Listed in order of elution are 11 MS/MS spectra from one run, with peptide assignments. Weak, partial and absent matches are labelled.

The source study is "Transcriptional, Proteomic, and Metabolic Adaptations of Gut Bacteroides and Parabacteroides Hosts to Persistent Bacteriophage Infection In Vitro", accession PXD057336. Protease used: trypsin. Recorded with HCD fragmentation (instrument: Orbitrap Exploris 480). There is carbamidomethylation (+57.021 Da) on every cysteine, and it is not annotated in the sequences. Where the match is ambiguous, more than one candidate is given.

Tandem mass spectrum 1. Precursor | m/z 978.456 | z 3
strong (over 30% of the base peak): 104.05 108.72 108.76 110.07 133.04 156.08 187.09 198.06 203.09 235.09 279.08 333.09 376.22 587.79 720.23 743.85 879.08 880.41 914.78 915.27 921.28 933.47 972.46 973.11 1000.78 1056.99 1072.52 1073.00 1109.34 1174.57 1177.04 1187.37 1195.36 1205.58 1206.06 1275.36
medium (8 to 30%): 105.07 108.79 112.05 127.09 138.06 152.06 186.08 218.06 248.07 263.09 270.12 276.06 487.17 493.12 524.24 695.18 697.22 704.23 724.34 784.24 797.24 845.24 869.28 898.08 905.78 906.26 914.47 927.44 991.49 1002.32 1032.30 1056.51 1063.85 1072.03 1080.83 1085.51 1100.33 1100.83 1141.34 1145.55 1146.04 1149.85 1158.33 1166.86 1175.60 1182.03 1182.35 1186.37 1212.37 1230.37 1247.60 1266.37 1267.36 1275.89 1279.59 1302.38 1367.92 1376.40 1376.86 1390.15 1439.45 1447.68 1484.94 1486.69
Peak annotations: no ion series assigned
Shortlist: unknown
Part of the spectrum fits: M[+15.9949]MSGGGCSCGCDSCGDGCGDGCGDHDHEGCGCGCNH (4+), giving y1 156.08, y2 270.12, b2 279.08, y4 487.17, y6 704.23, b8 784.24, y8 921.28, y10 1187.37

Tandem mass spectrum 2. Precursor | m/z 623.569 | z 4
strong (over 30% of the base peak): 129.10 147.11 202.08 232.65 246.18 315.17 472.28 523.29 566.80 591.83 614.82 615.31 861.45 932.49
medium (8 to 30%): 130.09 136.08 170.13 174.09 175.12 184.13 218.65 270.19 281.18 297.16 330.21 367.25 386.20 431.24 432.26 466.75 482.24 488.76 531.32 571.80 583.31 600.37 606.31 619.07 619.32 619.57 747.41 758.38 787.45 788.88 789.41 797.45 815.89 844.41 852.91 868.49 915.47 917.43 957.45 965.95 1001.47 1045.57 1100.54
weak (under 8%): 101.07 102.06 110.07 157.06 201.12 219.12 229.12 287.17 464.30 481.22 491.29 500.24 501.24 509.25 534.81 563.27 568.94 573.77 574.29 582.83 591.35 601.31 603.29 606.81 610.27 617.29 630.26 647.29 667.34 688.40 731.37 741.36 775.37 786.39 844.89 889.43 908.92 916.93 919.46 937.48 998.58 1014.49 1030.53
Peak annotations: no ion series assigned
Shortlist: none found
Part of the spectrum fits: NSLANM[+15.9949]KPEVK (2+), giving y1 147.11, b2 202.08, y2 246.18, b3 315.17, b4 386.20, y4 472.28, b5 500.24, y5 600.37, b6 647.29, y6 747.41, b7 775.37, y7 861.45, y8 932.49, b9 1001.47, y9 1045.57, b10 1100.54

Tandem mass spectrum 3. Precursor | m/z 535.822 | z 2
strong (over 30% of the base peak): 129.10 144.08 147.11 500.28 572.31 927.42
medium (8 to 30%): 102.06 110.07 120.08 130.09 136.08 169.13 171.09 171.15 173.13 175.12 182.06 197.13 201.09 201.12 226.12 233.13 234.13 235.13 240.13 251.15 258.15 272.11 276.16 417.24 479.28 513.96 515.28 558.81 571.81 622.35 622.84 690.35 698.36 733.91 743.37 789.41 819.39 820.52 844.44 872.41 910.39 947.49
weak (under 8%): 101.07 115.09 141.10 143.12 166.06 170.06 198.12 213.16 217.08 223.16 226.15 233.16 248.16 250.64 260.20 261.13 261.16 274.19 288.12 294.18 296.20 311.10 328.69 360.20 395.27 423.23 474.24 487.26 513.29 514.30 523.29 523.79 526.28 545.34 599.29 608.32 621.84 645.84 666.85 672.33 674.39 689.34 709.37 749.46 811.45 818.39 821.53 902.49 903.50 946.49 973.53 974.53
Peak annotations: {"y1": 147.11, "y2": 260.20, "y6": 749.46, "y8(2+)": 479.28, "b2": 251.15, "b5": 599.29, "b6": 698.36, "b7": 811.45, "y1-H2O": 129.10, "y1-NH3": 130.09, "a2": 223.16, "imm H": 110.07, "imm Y": 136.08}
Shortlist: {"LHANYVLLK": 0.90}
Probably mixed in: M[+15.9949]IVVPVKEGENIEK (3+), giving b2 261.13, y2 276.16, b3 360.20, y6 689.34, y7 818.39, y8 946.49

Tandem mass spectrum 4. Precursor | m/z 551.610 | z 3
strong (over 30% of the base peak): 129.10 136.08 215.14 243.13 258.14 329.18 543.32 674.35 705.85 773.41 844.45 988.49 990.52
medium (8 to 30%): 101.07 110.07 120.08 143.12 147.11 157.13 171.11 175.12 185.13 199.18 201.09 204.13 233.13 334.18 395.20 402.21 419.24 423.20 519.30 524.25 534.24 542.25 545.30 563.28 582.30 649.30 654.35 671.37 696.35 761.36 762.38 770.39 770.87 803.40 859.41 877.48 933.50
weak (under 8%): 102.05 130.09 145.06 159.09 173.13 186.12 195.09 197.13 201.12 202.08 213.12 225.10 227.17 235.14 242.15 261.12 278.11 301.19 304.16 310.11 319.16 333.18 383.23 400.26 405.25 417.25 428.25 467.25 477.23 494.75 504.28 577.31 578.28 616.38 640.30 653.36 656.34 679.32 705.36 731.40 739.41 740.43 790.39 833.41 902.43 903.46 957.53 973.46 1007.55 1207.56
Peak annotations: no ion series assigned
Shortlist: no reliable match

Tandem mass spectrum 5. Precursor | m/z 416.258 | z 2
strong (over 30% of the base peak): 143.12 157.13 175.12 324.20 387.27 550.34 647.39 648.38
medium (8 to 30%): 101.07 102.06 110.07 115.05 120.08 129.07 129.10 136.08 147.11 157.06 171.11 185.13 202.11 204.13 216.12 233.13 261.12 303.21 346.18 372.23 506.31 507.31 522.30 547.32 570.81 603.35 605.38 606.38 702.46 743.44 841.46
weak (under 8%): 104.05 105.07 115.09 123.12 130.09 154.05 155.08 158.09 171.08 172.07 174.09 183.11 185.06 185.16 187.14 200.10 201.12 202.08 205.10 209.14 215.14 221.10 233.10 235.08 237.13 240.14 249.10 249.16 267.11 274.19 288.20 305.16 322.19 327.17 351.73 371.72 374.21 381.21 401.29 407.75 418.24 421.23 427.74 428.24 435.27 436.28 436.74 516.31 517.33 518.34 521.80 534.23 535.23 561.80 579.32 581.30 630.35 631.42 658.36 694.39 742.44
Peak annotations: {"y1": 175.12, "y2": 274.19, "y3": 387.27, "y4": 550.34, "y5": 647.39, "y5(2+)": 324.20, "b2": 185.13, "y1-NH3": 158.09, "y6-NH3": 743.44, "y6-NH3(2+)": 372.23, "a2": 157.13, "precursor-NH3(2+)": 407.75, "PY-CO internal": 233.13, "PY internal": 261.12, "IPY internal": 374.21, "imm Y": 136.08}
Shortlist: {"AIPYIVR": 0.80}

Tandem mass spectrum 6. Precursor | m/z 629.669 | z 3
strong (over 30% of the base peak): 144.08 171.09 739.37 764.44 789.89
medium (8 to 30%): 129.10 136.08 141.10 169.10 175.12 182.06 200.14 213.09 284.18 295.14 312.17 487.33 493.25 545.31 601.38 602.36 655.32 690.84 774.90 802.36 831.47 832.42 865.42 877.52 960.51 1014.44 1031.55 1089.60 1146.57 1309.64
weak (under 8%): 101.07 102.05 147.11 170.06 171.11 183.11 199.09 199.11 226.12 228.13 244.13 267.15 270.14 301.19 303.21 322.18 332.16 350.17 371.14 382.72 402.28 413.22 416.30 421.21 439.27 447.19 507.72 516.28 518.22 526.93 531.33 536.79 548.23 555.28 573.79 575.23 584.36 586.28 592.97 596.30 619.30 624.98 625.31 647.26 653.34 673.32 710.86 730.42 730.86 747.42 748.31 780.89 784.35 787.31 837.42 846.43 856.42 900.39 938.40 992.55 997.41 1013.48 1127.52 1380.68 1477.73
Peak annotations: {"y1": 147.11, "y4": 487.33, "y5": 601.38, "y5(2+)": 301.19, "y6": 764.44, "y6(2+)": 382.72, "y6-NH3": 747.42, "imm Y": 136.08}
Shortlist: {"ILTFFDISADYNNLLK": 0.25}

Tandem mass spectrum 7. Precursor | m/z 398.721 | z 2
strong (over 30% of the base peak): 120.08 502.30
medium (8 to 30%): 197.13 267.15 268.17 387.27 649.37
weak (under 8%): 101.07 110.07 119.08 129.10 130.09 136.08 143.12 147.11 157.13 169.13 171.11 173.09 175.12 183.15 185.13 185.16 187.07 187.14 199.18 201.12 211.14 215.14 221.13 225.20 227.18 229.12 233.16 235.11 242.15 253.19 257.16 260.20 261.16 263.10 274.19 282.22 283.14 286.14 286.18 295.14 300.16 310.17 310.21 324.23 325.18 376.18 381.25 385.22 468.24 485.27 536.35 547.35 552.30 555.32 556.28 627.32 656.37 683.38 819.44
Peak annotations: no ion series assigned
Shortlist: unknown

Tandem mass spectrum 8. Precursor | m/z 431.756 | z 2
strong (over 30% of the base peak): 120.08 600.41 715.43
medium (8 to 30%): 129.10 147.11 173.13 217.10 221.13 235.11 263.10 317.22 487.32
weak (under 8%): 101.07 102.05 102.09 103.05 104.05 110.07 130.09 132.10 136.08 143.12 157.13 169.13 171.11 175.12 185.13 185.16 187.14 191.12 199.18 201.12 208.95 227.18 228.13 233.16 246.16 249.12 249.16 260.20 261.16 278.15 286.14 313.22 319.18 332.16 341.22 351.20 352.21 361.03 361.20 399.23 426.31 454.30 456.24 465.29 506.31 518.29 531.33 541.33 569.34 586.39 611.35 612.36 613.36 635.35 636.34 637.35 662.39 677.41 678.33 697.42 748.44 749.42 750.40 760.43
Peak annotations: {"y1": 147.11, "y2": 260.20, "y3": 317.22, "y5": 487.32, "y6": 600.41, "y7": 715.43, "b2": 263.10, "y1-H2O": 129.10, "y1-NH3": 130.09, "y7-H2O": 697.42, "a2": 235.11, "LG-CO internal": 143.12, "LG internal": 171.11, "GLG internal": 228.13, "DLG internal": 286.14, "LGLG internal": 341.22, "DLGL internal": 399.23, "imm F": 120.08}
Shortlist: {"FDLGLGIK": 0.65, "FDLGLGLK": 0.20}

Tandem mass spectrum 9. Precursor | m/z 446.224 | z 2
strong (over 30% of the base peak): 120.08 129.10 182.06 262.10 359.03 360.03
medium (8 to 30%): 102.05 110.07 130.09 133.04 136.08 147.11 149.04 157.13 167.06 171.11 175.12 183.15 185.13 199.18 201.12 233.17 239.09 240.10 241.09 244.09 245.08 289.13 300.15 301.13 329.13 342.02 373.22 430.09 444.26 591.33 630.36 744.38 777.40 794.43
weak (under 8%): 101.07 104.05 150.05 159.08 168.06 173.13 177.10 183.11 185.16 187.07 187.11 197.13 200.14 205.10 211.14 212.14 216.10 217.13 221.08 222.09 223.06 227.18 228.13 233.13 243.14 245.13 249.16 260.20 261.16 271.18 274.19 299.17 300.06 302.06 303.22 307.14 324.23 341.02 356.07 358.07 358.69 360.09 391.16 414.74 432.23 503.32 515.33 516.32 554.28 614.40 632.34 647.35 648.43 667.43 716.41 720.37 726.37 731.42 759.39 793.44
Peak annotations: no ion series assigned
Shortlist: no reliable match

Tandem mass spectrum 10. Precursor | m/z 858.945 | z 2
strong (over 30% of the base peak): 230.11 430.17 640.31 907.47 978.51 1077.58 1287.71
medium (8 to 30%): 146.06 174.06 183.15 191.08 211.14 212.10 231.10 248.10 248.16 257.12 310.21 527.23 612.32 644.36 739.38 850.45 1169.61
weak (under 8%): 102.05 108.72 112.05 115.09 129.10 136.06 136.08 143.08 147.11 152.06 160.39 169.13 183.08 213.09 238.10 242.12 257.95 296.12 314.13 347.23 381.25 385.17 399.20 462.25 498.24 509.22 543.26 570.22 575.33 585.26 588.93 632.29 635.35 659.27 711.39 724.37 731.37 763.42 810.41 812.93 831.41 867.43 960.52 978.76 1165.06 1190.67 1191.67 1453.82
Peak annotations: no ion series assigned
Shortlist: unassigned

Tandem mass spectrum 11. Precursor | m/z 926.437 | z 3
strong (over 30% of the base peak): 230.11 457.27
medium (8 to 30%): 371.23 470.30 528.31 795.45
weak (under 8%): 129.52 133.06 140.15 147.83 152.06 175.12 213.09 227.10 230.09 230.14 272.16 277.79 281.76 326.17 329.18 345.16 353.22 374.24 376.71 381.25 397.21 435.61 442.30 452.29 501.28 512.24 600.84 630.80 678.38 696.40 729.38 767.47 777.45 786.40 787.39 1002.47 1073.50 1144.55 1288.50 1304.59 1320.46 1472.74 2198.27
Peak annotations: no ion series assigned
Shortlist: no reliable match
Part of the spectrum fits: NMVTGAAQMDGAIIVCAATDGPMPQTR (3+), giving y1 175.12, b3 345.16, y4 501.28, y6 729.38, y9 1002.47, y10 1073.50, y11 1144.55